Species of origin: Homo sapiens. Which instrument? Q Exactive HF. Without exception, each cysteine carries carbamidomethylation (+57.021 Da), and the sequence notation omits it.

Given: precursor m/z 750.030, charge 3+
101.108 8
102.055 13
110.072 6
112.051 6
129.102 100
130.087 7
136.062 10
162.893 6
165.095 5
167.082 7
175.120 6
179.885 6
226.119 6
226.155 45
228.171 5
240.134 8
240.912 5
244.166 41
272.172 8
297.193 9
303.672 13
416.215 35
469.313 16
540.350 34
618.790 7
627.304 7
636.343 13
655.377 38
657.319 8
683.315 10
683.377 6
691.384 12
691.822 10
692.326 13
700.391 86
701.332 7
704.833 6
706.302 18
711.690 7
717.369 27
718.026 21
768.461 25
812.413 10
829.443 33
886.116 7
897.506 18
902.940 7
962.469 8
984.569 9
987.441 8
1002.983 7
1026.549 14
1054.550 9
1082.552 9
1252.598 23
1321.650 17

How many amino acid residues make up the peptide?
Peptide length = 19 residues.

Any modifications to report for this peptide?
Yes. Present: phosphorylation on S9.

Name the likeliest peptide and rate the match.
KVTKNEEPS(ph)EEEIDAPKPK (very strong, 99%)

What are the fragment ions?
101.11 is a1; 102.06 is imm E; 129.10 is y1-H2O; 130.09 is y1-NH3; 226.16 is y2-H2O; 228.17 is b2; 244.17 is y2; 297.19 is internal APK; 469.31 is y4; 540.35 is y5; 627.30 is b11-H3PO4(2+); 655.38 is y6; 683.38 is b6-NH3; 691.82 is b12-H3PO4(2+); 692.33 is b12-H3PO4(2+) iso1; 717.37 is prec-H3PO4(3+); 768.46 is y7; 812.41 is b7-NH3; 829.44 is b7; 897.51 is y8; 1026.55 is y9

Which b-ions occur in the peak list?
b2 and b7.

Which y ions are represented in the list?
y2, y4, y5, y6, y7, y8 and y9.